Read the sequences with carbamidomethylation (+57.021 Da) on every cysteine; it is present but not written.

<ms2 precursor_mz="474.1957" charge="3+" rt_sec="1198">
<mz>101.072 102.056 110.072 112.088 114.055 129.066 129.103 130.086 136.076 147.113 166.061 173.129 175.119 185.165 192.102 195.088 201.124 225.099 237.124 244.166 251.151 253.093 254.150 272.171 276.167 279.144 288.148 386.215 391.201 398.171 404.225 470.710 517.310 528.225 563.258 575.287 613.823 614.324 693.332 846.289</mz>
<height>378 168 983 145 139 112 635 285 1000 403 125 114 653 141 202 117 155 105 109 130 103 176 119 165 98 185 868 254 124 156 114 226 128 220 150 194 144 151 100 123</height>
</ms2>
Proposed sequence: [+42.0106]-ADHDSYDERDR - near certain, 99%
Mods: acetylation on the N-terminus
Chemical formula: C56H81N19O25
Explained intensity: 54%
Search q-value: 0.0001
Species: Sparus aurata
Residues whose order the peaks leave open: S5-D7, E8-D10
Peak annotations:
- immonium E, 102.056
- immonium H, 110.072
- immonium R-NH3, 112.088
- b1, 114.055
- immonium Y, 136.076
- y1, 175.119
- internal DH-CO, 225.099
- internal DH, 253.093
- y4-H2O^2, 279.144
- y4^2, 288.148
- y9^3, 398.171
- y7^2, 470.710
- y8^2, 528.225
- y4, 575.287
- b7, 846.289

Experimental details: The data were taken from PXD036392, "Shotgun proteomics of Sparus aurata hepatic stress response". Sample species: Sparus aurata. Recorded for this sample: material: liver; trial: overcrowding; time: 54 days. Digested with trypsin. The instrument was Q Exactive.